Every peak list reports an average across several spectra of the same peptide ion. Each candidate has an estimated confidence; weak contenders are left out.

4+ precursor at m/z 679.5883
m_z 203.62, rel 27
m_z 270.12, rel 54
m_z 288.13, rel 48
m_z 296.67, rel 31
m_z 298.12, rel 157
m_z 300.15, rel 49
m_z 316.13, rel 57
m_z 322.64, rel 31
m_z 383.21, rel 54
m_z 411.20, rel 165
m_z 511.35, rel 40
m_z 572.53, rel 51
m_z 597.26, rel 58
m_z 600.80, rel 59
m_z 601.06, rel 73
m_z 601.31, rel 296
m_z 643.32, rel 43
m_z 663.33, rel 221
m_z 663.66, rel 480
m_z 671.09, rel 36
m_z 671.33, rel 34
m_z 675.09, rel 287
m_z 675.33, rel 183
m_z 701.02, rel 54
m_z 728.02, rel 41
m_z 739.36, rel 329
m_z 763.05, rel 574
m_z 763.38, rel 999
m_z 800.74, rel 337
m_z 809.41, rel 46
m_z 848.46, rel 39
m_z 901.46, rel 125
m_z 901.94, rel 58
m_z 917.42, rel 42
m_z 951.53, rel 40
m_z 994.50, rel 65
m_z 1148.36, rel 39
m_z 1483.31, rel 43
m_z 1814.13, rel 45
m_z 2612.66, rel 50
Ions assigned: 901.46 y14++; 601.31 y14+++; 994.50 y15++ +W; 663.33 y15+++; 701.02 y16+++ +I; 739.36 y17+++ +D; 763.05 y18+++ +A; 572.53 y18++++; 800.74 y19+++ +L; 600.80 y19++++; 316.13 b2 +EW; 809.41 b19+++; 298.12 b2-H2O; 411.20 b3-H2O; 597.26 b5-H2O; 288.13 a2; 675.09 precursor-H2O++++; 675.33 precursor-NH3++++; 300.15 int. LAD; 601.06 y19++++ 13C; 663.66 y15+++ 13C; 763.38 y18+++ 13C
Call: EWLADIWWDDKKHYNPSLKDR (very likely, 90%)
Modified residues: none; Calculated mass: 2714.3241 Da; Bond coverage: 7 of 20; Stretches of unproven order: E1-W2, W8-K19, D20-R21

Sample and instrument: The method of fragmentation was HCD.